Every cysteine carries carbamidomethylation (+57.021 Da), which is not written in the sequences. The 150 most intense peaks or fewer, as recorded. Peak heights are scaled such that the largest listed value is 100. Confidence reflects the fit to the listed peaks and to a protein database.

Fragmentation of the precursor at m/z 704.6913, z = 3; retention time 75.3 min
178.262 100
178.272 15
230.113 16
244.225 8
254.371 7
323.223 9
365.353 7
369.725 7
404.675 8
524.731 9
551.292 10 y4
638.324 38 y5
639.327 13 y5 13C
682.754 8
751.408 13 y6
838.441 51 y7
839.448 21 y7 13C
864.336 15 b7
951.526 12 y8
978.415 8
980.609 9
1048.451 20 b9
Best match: YAEEQQDLALLSISTFQR
Est. probability: 90%
Modified residues: none | Formula: C93H146N24O32 | Calculated monoisotopic mass: 2111.0535 Da | Share of listed intensity explained: 48% | Order not fixed by the main ion series: Y1-D7, L8-A9, T15-R18

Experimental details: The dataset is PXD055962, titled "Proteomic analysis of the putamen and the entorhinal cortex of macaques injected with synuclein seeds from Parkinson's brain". Experimental condition: organism: Papio (baboon). enzyme=trypsin. The measurements used Orbitrap Fusion Lumos as the mass spectrometer and HCD for fragmentation.